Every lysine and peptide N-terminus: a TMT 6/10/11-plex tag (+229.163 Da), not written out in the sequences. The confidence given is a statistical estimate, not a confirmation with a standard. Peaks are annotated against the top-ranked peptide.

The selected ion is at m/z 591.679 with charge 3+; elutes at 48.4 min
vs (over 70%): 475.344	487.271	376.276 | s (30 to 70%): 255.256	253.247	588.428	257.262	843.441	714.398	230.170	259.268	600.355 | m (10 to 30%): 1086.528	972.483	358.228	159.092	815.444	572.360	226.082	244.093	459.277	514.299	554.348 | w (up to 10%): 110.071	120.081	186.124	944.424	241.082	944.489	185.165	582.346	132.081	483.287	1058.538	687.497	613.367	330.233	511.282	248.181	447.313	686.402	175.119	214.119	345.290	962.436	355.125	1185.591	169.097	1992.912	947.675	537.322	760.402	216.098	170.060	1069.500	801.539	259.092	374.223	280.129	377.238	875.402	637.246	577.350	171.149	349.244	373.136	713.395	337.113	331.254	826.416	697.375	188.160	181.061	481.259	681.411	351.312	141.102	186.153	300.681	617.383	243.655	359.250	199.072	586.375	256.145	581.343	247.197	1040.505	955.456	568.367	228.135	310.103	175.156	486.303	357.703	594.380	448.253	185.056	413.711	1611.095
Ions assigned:
475.344  y_2
487.271  b_2
376.276  y_1
588.428  y_3
843.441  b_5
714.398  b_4
230.170  cleaved tag
600.355  b_3
1086.528  b_7
972.483  b_6
358.228  b_1
815.444  a_5
572.360  a_3
226.082  int. NE-H2O
244.093  int. NE
459.277  a_2
186.124  int. NV-CO
241.082  int. EE-H2O
944.489  a_6
582.346  b_3-H2O
1058.538  a_7
687.497  y_4
330.233  a_1
686.402  a_4
214.119  int. NV
355.125  int. NEE-H2O
1185.591  b_8
216.098  int. NE-CO
1069.500  b_7-NH3
801.539  y_5
259.092  int. EE
373.136  int. NEE
826.416  b_5-NH3
697.375  b_4-NH3
359.250  y_1-NH3
955.456  b_6-NH3
228.135  int. IN
Candidate: QEINEENVIVK (99%)
PTMs: only the fixed ones | Calculated mass: 1772.0086 Da | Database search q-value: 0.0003 | Neutral mass: 1772.015 Da | Residues whose order the peaks leave open: none

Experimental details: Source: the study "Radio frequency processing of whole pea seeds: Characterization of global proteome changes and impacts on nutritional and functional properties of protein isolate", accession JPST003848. The analysed material came from Lathyrus oleraceus subsp. oleraceus. Experimental condition: material: seed protein isolate. Proteins were cut into peptides with trypsin. Note that the instrument was Q Exactive.